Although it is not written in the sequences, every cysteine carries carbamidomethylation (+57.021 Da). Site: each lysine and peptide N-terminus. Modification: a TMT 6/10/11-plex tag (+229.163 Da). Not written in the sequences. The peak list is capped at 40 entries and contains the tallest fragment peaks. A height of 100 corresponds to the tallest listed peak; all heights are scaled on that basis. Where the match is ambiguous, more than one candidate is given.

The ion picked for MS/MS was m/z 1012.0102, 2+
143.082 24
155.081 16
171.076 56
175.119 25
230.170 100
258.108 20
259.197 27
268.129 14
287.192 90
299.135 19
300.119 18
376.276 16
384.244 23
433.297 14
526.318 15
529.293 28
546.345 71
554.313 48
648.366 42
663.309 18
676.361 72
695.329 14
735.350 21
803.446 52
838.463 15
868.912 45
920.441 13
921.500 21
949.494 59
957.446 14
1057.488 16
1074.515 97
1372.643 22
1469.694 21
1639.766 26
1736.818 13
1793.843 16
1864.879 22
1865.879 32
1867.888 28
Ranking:
1. GPP(ox)GPP(ox)GQPGPQGFQGMR [low]
Observed mass: 2022.006 Da
Identified fragments:
- y1, 175.119
- y6, 695.329
- y8, 920.441
- y10, 1074.515
- y13, 1372.643
- y14, 1469.694
- y14++, 735.350
- y16, 1639.766
- y17, 1736.818
- y17++, 868.912
- b1, 287.192
- b2, 384.244
- b4, 554.313
- b8, 949.494
- y10-NH3, 1057.488
- a1, 259.197
- a4, 526.318
- a8, 921.500
- int. P(ox)G-CO, 143.082
- int. GP, 155.081
- int. P(ox)G, 171.076
- int. PP(ox)G, 268.129
- int. P(ox)GQ, 299.135
- whole tag, 230.170

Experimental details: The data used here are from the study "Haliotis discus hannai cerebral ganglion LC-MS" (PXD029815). Organism: Haliotis discus hannai. Sample conditions: run type: fraction series; material: cerebral ganglion; time of day: 00:00 (group D) and 12:00 (group L) mixed in TMT set. The sample was digested using trypsin. Instrument: LTQ FT, HCD.